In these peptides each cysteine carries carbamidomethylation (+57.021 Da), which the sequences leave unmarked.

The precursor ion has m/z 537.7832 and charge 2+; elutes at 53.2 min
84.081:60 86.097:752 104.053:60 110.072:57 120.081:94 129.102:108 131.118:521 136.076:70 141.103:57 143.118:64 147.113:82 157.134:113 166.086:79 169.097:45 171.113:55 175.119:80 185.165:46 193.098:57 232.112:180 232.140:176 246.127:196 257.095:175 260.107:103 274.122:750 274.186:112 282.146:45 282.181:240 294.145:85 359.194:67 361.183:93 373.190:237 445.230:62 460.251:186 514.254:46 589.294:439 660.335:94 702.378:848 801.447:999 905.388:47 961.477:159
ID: LCVIEVEGR 99%
Modifications: only the fixed ones; Formula: C45H79N13O15S; Monoisotopic mass: 1073.5539 Da; Share of listed intensity explained: 67%; Backbone bonds with an ion: 8 of 8; Measured neutral mass: 1073.552 Da
What each peak is:
801.447 y7
702.378 y6
86.097 imm L/I
274.122 b2
589.294 y5
373.190 b3
246.127 a2
460.251 y4
232.112 internal-CV-CO
232.140 y2
961.477 y8
260.107 internal-CV
361.183 y3
175.119 y1

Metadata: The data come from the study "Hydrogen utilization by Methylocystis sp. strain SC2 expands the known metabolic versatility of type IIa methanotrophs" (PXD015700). The sample analysed here came from Methylocystis hydrogenophila. Conditions of this sample: strain: SC2; material: cells. Digestion protease: trypsin. Which instrument? Q Exactive.